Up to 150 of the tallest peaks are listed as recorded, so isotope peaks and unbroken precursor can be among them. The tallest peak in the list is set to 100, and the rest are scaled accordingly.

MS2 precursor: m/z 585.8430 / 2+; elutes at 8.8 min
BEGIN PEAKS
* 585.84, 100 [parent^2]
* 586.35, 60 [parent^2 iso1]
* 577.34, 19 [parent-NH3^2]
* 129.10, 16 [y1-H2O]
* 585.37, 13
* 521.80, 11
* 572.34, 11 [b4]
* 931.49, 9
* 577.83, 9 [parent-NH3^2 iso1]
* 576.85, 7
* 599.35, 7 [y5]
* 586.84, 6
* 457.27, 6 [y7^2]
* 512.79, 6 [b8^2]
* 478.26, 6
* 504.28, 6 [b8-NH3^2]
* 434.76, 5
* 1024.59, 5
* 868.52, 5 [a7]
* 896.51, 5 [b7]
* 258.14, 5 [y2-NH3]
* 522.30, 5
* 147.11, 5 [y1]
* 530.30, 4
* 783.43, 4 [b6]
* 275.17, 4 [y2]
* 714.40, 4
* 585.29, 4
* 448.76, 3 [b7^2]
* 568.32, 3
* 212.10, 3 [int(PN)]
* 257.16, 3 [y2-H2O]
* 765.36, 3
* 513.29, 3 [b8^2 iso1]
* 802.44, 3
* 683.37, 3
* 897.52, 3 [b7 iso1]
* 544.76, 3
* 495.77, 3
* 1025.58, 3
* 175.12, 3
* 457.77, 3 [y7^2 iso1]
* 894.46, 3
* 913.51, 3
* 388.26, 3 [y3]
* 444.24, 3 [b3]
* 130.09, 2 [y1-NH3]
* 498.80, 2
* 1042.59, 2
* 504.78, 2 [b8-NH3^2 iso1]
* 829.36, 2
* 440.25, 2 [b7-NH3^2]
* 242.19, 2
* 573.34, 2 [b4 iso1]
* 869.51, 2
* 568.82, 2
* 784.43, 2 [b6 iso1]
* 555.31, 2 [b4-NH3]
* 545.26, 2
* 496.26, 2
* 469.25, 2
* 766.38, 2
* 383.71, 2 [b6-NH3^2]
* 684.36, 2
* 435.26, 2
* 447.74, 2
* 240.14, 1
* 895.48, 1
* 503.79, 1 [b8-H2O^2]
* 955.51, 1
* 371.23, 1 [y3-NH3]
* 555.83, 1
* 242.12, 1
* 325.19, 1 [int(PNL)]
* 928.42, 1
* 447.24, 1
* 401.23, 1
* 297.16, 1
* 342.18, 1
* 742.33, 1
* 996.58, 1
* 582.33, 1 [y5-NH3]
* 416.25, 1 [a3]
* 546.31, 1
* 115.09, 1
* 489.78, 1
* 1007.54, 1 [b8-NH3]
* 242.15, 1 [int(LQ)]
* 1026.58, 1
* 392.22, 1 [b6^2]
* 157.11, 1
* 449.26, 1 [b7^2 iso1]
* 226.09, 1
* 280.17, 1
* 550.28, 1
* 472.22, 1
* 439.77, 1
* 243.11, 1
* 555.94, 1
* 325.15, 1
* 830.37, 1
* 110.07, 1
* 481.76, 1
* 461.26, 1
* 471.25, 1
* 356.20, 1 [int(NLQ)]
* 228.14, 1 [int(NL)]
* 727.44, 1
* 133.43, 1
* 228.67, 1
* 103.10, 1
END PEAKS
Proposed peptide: RTWKPNLQK [high]
Mods: none; Formula: C53H87N17O13; Monoisotopic mass: 1169.6669 Da; Precursor mass error: +3.9 ppm; Share of listed intensity explained: 65%; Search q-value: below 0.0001; Protein match: Large ribosomal subunit protein bL28 (rpmB, A0A8S0Y022); Location: 27-35; Species: Acididesulfobacillus acetoxydans; Order not fixed by the main ion series: R1-T2, P5-N6

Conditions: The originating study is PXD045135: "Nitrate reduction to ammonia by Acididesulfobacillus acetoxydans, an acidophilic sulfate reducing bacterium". The sample was prepared from Acididesulfobacillus acetoxydans. The sample: strain: DSM 29876; material: cells; medium: anoxic basal medium with glycerol and yeast extract; time: mid-exponential phase; treatment: nitrate as electron acceptor (20 mM nitrate). Protease: trypsin. Instrument: Orbitrap Exploris 480, HCD.